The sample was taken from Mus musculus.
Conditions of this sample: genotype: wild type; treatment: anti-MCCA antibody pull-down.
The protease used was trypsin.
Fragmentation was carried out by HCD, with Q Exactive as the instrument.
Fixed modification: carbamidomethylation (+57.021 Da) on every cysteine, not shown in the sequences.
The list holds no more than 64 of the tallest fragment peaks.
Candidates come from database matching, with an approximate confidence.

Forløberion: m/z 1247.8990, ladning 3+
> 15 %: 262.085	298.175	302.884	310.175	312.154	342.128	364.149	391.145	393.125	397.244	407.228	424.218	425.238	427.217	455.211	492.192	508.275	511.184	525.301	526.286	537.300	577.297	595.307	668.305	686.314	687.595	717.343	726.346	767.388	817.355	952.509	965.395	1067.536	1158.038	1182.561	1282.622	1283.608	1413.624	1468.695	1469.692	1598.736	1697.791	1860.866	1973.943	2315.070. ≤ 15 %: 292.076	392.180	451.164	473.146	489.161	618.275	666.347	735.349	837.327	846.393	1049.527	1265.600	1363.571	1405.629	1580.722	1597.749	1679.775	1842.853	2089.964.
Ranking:
1) QVTLTCMVTDFMPEDIYVEWTN(deam)N(deam)GKTELNYK (prob. 0.99)
PTMs: deamidation on N22 and deamidation on N23
Theoretical neutral mass: 3740.6936 Da
Precursor error: -4.9 ppm
Share of listed intensity explained: 67%
Bonds covered: 15 of 30
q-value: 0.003
Neutral mass: 3740.675 Da
Residues whose order the peaks leave open: Q1-M12, P13-D15, G24-K25, Y30-K31
Assigned peaks:
y2 +YK: 310.175
y3 +N: 424.218
y4 +L: 537.300
y5 +E: 666.347
y6 +T: 767.388
y8 +GK: 952.509
y9 +N(deam): 1067.536
y10 +N(deam): 1182.561
y11 +T: 1283.608
y12 +W: 1469.692
y12 2+: 735.349
y13 +E: 1598.736
y14 +V: 1697.791
y15 +Y: 1860.866
y16 +I: 1973.943
y19 +PED: 2315.070
y19 2+: 1158.038
y9-H2O: 1049.527
y11-H2O: 1265.600
y12-H2O 2+: 726.346
y13-H2O: 1580.722
y14-H2O: 1679.775
y15-H2O: 1842.853
b3-NH3: 312.154
b4-NH3: 425.238
b5-H2O: 525.301
b5-NH3: 526.286
b6-NH3: 686.314
b7-NH3: 817.355
internal TC: 262.085
internal CM: 292.076
internal PED: 342.128
internal TDF: 364.149
internal CMV: 391.145
internal DIY: 392.180
internal TCM: 393.125
internal PEDI: 455.211
internal TCMV: 492.192
internal PEDIY: 618.275
internal PEDIYV: 717.343